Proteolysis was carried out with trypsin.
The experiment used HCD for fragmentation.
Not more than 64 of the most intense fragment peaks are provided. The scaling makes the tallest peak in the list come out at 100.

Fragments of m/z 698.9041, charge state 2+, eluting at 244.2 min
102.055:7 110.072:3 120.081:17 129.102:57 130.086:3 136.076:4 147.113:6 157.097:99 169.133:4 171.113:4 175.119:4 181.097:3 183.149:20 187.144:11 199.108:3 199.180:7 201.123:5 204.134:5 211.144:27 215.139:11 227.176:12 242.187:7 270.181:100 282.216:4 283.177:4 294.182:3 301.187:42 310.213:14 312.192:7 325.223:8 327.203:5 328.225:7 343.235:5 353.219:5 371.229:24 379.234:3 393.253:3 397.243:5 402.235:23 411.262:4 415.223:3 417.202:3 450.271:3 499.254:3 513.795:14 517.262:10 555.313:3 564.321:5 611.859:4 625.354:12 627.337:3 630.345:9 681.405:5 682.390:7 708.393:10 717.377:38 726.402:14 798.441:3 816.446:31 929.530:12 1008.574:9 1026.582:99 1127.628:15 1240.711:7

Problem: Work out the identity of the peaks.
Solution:
129.102: a1
130.086: y1-NH3
147.113: y1
157.097: b1
171.113: internal TP-CO
181.097: internal TP-H2O
183.149: internal PL-CO
187.144: internal LT-CO
199.108: internal TP
201.123: internal SL
204.134: y2
211.144: internal PL
215.139: internal LT
242.187: a2
270.181: b2
283.177: y3-H2O
294.182: internal LTP-H2O
301.187: y3
310.213: internal PLV
312.192: internal LTP
343.235: a3
353.219: b3-H2O
371.229: b3
397.243: internal PLVS
402.235: y4
411.262: internal TPLV
450.271: b4-H2O
499.254: y5-H2O
513.795: y10^2
517.262: y5
555.313: y11-H2O^2
564.321: y11^2
611.859: y12-H2O^2
625.354: internal PLVSLD
630.345: y6
717.377: y7
798.441: y8-H2O
816.446: y8
929.530: y9
1008.574: y10-H2O
1026.582: y10
1127.628: y11
1240.711: y12

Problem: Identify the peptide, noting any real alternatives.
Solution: (carb)-ILTPLVSLDTPGK
Probability: 0.99
Competing matches: none

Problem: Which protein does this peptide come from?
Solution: Glyoxalase domain-containing protein 4 (GLOD4, Q9HC38), residues 240 to 252.